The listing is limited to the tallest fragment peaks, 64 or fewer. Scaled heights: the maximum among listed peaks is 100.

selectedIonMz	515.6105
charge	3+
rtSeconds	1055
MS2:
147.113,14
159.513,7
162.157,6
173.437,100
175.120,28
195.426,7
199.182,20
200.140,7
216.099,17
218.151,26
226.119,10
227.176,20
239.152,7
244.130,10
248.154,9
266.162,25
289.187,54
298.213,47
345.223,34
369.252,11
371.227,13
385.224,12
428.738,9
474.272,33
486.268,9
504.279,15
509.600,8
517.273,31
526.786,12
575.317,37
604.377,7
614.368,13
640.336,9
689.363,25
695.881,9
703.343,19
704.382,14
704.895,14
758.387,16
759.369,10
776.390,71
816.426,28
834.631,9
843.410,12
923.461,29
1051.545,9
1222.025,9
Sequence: HKLDKFSNTEAVR
Confidence: 99%
Competing matches: nothing close
PTMs: none; Molecular formula: C67H109N21O21; Calculated mass: 1543.8107 Da; Precursor mass error: -0.7 ppm; Matched intensity: 47%; Cleavages seen: 10 of 12; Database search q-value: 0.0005; Source protein: Carbamoyl phosphate synthase small chain (carA, Q181J1); Order not fixed by the main ion series: L3-D4, A11-V12
Ion assignments: 175.120 is y1 | 216.099 is int NT | 244.130 is int DK | 248.154 is b2-18 | 266.162 is b2 | 345.223 is y3 | 385.224 is b6^2 | 428.738 is b7^2 | 474.272 is y4 | 509.600 is p-18^3 | 517.273 is y9-18^2 | 575.317 is y5 | 640.336 is y11^2 | 689.363 is y6 | 695.881 is y12-17^2 | 704.382 is y12^2 | 758.387 is y7-18 | 759.369 is y7-17 | 776.390 is y7 | 923.461 is y8 | 1051.545 is y9

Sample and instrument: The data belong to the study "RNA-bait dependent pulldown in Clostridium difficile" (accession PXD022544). The sample analysed here came from Clostridioides difficile 630. Recorded for this sample: strain: 630; material: cell lysate; extract: RNA-bait pull-down eluate (streptavidin beads). Proteins were digested with trypsin. Which instrument and fragmentation? Orbitrap Fusion and HCD.